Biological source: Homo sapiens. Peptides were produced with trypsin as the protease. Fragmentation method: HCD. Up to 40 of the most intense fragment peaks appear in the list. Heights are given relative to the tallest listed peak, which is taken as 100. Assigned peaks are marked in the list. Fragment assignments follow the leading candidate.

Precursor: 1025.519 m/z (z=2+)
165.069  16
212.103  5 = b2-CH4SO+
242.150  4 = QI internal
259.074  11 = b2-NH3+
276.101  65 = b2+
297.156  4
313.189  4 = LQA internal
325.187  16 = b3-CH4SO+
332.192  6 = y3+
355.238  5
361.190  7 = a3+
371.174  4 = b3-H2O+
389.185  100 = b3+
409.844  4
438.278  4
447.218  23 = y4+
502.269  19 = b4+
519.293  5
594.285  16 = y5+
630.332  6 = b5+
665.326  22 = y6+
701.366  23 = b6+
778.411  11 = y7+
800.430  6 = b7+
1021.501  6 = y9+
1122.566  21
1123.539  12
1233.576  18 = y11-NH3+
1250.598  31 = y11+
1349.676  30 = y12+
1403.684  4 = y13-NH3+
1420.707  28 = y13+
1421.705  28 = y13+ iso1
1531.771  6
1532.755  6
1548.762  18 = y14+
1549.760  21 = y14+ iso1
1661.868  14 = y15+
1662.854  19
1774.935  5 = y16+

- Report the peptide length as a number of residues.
  Peptide length = 18 residues.

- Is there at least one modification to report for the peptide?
  Yes. On the peptide: oxidation on M1.

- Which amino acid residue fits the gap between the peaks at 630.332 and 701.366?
  Observed difference: 71.034. Matching residue: alanine (A). Residue mass: 71.037.

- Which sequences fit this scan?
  {"M[Oxidation]QILQAVQTNELAFDNAK": 0.99}

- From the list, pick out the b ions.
  b2, b3, b4, b5, b6 and b7.

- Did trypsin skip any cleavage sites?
  None present.